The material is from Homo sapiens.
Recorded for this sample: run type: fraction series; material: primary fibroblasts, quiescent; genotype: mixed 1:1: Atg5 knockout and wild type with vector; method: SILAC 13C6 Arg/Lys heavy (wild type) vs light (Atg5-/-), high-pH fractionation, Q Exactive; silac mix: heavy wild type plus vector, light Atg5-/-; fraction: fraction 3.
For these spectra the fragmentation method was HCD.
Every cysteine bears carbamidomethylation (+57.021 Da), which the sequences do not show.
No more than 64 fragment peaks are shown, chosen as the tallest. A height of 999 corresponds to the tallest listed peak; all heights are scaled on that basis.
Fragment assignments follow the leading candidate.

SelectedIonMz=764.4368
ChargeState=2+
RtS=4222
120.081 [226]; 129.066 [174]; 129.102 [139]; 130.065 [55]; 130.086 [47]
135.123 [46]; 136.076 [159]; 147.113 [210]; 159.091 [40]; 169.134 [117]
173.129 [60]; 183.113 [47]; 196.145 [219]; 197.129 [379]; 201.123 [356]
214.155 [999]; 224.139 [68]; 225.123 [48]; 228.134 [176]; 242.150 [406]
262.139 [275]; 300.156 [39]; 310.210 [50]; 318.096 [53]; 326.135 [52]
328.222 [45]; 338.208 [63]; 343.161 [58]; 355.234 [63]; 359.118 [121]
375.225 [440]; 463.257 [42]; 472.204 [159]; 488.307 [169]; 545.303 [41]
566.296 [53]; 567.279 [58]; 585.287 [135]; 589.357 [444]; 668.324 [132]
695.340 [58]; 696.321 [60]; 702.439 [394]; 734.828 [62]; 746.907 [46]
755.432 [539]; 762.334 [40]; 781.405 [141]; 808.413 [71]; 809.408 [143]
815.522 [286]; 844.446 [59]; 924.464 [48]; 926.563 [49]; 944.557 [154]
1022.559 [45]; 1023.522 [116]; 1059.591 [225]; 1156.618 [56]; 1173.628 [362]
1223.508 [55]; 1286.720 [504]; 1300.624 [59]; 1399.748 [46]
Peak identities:
129.102: y1-H2O
130.086: y1-NH3
147.113: y1
214.155: a2
224.139: b2-H2O
225.123: b2-NH3
228.134: int. LN
242.150: b2
262.139: y2
310.210: int. IIT-H2O
328.222: int. IIT
338.208: b3-NH3
343.161: int. LND
355.234: b3
359.118: int. NDE
375.225: y3
472.204: int. LNDE
488.307: y4
566.296: b5-H2O
567.279: b5-NH3
589.357: y5
695.340: b6-H2O
696.321: b6-NH3
702.439: y6
755.432: p-H2O++
808.413: b7-H2O
809.408: b7-NH3
815.522: y7
926.563: y8-H2O
944.557: y8
1022.559: b9-H2O
1059.591: y9
1156.618: y10-NH3
1173.628: y10
1286.720: y11
Top hit: QILNDEIITILDK (0.99)
Theoretical neutral mass: 1526.8556 Da
Mass error: +2.3 ppm
Explained intensity: 70%
Bond coverage: 11 of 12
Source protein: Cytoplasmic FMR1-interacting protein 1 (CYFIP1, Q7L576)
Protein positions: 1212-1224
Organism: Homo sapiens
Observed mass: 1526.859 Da
Order not fixed by the main ion series: Q1-I2